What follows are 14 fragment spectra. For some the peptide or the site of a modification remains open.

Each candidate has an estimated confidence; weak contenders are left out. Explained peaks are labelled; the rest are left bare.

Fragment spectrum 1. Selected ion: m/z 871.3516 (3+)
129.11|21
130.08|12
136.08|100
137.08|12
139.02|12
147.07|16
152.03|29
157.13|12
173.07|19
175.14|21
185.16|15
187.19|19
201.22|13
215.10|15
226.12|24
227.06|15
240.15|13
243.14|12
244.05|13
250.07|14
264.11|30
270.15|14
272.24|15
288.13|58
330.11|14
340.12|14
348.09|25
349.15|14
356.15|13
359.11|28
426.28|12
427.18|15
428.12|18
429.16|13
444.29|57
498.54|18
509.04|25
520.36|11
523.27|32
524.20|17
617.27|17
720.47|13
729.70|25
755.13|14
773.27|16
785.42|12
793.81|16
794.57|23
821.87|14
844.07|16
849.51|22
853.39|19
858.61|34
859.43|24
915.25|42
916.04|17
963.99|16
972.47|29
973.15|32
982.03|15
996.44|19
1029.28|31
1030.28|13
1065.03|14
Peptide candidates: no reliable match
Precursor neutral mass: 2611.033 Da

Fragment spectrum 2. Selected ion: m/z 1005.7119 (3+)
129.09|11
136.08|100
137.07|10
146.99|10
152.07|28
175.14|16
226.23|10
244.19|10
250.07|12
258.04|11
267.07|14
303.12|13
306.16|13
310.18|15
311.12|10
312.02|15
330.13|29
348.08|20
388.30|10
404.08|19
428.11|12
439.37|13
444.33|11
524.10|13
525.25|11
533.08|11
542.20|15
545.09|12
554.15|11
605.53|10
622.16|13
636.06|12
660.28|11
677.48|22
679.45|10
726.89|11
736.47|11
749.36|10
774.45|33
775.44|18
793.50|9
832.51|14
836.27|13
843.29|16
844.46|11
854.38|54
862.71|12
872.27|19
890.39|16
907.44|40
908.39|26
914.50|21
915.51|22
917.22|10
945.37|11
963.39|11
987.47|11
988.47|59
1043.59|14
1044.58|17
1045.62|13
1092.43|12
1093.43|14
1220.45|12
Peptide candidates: not identified
Precursor neutral mass: 3014.114 Da

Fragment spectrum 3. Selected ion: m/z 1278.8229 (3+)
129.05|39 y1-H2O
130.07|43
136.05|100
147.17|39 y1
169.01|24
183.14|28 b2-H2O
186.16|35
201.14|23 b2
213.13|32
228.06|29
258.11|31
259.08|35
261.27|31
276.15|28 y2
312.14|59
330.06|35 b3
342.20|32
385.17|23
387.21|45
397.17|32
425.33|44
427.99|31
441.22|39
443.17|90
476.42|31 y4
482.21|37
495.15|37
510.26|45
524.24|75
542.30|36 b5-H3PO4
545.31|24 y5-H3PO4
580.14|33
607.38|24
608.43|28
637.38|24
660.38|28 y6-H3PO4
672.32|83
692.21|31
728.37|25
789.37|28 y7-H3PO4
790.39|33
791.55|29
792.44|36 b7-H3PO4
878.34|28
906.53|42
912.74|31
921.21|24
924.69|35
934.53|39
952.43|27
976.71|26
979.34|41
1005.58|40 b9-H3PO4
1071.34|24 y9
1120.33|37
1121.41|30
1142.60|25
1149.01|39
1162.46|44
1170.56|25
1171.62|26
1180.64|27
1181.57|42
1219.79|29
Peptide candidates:
1. SLEET[+79.9663]LHNVDLS[+79.9663]S[+79.9663]DDELPRDEEALEDS[+79.9663]AEEK (prob. 65%)
2. S[+79.9663]LEETLHNVDLS[+79.9663]S[+79.9663]DDELPRDEEALEDS[+79.9663]AEEK (prob. 30%)
Taxon: Mus musculus
Precursor neutral mass: 3833.447 Da

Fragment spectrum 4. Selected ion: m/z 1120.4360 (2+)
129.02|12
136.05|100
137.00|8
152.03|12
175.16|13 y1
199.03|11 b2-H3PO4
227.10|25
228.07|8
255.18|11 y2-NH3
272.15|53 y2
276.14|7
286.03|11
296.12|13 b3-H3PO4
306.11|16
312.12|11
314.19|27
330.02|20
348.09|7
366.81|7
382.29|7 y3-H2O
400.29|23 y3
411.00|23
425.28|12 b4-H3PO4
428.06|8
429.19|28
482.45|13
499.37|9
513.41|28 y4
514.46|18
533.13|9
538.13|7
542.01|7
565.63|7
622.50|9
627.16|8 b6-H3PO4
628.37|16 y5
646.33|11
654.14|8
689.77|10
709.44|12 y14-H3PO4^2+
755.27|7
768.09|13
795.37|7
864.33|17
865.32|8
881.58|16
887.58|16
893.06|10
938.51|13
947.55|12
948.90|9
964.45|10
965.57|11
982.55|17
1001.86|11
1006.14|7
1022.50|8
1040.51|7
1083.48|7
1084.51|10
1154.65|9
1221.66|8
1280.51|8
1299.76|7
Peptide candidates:
1. ES[+79.9663]PESDTGSATTSS[+79.9663]DDIKPR (prob. 20%)
2. ESPES[+79.9663]DTGSATTSS[+79.9663]DDIKPR (prob. 15%)
3. ES[+79.9663]PESDTGSATTS[+79.9663]SDDIKPR (prob. 10%)
4. ESPES[+79.9663]DTGSATTS[+79.9663]SDDIKPR (prob. 10%)
5. another sequence or form (prob. 45%)
Precursor neutral mass: 2238.857 Da

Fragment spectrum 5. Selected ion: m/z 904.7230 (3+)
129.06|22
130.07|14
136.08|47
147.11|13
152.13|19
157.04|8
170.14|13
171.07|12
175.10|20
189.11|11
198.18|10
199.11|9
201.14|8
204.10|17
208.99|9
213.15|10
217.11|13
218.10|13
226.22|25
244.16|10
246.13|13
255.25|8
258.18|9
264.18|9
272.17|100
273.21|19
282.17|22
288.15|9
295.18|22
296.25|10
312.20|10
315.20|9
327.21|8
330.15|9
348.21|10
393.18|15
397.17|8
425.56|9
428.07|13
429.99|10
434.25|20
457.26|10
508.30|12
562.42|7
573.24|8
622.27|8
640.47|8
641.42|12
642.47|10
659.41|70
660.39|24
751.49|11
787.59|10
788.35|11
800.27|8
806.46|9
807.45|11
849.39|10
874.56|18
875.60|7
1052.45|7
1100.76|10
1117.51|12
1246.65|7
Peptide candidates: no reliable match
Precursor neutral mass: 2711.147 Da

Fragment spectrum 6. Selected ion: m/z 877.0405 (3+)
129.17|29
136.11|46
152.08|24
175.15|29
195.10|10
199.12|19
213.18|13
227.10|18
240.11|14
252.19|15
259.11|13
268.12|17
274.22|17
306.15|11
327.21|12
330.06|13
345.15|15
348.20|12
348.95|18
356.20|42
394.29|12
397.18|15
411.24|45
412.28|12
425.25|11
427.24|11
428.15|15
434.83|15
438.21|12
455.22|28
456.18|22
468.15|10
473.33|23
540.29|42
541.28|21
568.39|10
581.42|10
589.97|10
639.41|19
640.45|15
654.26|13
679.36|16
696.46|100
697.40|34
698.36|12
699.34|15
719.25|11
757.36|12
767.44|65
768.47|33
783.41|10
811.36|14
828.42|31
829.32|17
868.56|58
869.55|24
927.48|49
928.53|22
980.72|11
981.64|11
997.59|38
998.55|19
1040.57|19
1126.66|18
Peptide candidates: no confident match
Precursor neutral mass: 2628.100 Da

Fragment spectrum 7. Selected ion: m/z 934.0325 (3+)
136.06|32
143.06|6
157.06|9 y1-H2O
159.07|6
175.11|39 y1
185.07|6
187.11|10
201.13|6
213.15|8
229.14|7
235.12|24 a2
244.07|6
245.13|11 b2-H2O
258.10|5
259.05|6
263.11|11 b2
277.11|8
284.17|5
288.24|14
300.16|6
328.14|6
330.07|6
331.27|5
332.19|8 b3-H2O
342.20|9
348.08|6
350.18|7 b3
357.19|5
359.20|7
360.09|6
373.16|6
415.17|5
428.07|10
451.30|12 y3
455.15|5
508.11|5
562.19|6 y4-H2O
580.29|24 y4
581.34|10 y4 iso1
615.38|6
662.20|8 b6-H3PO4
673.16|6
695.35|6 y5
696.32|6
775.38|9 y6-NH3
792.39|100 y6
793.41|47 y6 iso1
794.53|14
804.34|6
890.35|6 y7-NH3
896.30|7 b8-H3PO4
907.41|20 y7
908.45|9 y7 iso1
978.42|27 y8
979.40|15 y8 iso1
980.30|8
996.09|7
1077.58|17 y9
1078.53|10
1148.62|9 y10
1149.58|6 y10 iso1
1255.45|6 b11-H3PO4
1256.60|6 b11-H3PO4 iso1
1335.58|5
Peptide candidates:
1. DFSS[+79.9663]QDSFDDELDAAVADPDEFER (prob. 55%)
2. DFSSQDS[+79.9663]FDDELDAAVADPDEFER (prob. 25%)
3. DFS[+79.9663]SQDSFDDELDAAVADPDEFER (prob. 20%)
Taxon: Mus musculus
Precursor neutral mass: 2799.076 Da

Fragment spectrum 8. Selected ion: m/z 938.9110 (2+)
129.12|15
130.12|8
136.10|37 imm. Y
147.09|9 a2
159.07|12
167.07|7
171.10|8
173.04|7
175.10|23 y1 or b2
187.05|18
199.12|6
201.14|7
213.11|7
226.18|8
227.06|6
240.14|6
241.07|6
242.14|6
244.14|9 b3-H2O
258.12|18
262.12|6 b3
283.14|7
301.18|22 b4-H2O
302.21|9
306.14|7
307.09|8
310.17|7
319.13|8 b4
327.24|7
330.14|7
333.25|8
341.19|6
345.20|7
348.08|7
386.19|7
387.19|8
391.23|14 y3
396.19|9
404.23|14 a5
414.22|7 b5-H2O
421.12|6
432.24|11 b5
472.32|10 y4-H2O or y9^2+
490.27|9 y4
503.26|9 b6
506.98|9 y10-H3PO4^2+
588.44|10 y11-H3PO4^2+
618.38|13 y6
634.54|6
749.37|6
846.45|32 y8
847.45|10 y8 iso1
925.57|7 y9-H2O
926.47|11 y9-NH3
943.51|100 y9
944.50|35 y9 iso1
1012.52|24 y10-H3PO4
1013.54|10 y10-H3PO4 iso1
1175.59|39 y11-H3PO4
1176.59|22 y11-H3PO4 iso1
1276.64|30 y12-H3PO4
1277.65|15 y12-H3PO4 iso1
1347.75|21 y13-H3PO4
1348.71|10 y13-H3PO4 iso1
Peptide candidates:
1. SSSGLATYS[+79.9663]PPMGAVSER (prob. 98%)
Calculated mass: 1875.8074 Da
Mass error: +0.0 ppm
Share of listed intensity explained: 69%
Taxon: Mus musculus
Precursor neutral mass: 1875.807 Da

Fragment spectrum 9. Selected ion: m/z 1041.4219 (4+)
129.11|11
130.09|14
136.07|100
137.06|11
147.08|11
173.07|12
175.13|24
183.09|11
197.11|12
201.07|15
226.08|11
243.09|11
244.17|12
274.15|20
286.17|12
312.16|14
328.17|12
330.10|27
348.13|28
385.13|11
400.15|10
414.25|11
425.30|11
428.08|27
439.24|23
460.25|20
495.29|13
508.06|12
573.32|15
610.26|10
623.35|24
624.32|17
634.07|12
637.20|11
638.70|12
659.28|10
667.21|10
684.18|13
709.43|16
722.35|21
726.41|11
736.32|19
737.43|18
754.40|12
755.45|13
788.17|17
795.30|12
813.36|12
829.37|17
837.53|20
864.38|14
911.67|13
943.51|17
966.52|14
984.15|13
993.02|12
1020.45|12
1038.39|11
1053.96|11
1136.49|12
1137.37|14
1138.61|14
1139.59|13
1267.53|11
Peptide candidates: no peptide assigned
Precursor neutral mass: 4161.658 Da

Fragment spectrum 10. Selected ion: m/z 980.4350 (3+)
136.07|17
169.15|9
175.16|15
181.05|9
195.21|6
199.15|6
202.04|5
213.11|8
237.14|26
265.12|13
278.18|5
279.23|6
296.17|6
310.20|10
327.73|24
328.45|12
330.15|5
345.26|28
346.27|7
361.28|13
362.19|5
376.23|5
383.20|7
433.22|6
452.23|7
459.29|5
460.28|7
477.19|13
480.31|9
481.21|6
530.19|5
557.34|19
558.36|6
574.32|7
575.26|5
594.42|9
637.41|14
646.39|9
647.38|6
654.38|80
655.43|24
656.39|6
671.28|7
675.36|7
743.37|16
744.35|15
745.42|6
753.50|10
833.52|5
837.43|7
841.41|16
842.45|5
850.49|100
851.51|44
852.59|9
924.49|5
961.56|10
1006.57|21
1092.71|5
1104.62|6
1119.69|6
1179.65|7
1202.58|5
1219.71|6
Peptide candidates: unidentified
Precursor neutral mass: 2938.283 Da

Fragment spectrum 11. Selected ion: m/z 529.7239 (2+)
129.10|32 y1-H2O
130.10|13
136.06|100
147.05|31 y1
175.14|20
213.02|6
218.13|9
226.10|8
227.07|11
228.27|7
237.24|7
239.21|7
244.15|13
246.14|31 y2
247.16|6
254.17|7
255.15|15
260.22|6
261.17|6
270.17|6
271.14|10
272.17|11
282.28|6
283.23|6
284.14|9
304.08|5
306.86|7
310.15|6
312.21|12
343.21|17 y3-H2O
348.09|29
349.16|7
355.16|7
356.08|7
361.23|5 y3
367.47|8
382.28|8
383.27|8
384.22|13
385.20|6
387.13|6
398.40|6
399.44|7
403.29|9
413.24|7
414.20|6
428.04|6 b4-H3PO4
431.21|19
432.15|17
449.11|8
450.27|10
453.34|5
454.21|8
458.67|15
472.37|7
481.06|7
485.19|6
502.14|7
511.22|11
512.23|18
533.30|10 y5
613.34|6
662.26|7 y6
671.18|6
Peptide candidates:
1. T[+79.9663]SQETADVK (prob. 65%)
2. TS[+79.9663]QETADVK (prob. 30%)
Taxon: Mus musculus
Precursor neutral mass: 1057.433 Da

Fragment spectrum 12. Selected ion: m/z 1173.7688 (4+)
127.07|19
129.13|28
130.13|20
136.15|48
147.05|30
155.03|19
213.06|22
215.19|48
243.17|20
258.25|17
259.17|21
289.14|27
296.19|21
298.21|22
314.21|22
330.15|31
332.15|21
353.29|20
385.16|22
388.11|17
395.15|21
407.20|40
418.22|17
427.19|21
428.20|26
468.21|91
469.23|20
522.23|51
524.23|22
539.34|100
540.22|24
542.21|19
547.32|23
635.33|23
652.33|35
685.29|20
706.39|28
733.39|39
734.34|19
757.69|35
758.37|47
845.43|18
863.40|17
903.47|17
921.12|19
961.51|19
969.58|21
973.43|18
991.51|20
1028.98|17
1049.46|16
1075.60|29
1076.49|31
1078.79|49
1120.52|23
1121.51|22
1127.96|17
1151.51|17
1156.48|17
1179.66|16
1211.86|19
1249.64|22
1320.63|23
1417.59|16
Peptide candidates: unidentified
Precursor neutral mass: 4691.046 Da

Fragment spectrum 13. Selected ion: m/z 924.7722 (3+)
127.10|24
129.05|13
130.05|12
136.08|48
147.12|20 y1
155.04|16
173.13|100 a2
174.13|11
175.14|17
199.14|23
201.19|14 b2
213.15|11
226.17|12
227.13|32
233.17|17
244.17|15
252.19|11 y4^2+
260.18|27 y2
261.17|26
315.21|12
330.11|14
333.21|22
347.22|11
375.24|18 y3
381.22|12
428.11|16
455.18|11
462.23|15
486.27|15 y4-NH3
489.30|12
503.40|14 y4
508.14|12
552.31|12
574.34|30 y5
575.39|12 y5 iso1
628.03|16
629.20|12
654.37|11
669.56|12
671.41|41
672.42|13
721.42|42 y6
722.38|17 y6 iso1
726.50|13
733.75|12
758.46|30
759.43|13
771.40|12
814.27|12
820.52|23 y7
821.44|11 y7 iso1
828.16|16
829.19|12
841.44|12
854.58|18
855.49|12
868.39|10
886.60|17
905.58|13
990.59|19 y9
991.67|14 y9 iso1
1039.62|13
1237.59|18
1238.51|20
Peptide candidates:
1. SLPELDRDKSDSET[+79.9663]EGLVFAQDLK (prob. 50%)
2. SLPELDRDKSDS[+79.9663]ETEGLVFAQDLK (prob. 25%)
3. SLPELDRDKS[+79.9663]DSETEGLVFAQDLK (prob. 15%)
4. S[+79.9663]LPELDRDKSDSETEGLVFAQDLK (prob. 10%)
Taxon: Mus musculus
Precursor neutral mass: 2771.295 Da

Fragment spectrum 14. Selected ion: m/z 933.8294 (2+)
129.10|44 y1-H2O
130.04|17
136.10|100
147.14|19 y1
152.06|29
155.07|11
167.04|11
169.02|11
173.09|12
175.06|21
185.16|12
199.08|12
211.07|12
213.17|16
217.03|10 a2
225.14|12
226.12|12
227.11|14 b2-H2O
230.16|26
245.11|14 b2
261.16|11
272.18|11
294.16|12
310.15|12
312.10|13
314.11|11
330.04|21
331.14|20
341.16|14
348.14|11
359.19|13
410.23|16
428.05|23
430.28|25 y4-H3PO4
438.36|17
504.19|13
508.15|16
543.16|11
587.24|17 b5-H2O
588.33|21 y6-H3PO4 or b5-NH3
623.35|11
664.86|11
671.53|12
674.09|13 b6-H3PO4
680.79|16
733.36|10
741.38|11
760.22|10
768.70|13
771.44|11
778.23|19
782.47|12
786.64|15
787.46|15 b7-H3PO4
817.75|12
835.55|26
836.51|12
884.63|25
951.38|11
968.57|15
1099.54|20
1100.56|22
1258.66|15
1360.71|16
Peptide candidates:
1. EDTKMS[+79.9663]IS[+79.9663]EGTVS[+79.9663]DK (prob. 55%)
2. EDT[+79.9663]KMSIS[+79.9663]EGTVS[+79.9663]DK (prob. 20%)
3. EDTKMS[+79.9663]IS[+79.9663]EGT[+79.9663]VSDK (prob. 10%)
4. another sequence or form (prob. 15%)
Taxon: Mus musculus
Precursor neutral mass: 1865.644 Da

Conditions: Species of origin: Mus musculus. Analysis was carried out on Orbitrap Fusion Lumos. Expect fragment mass errors of up to 0.5 m/z.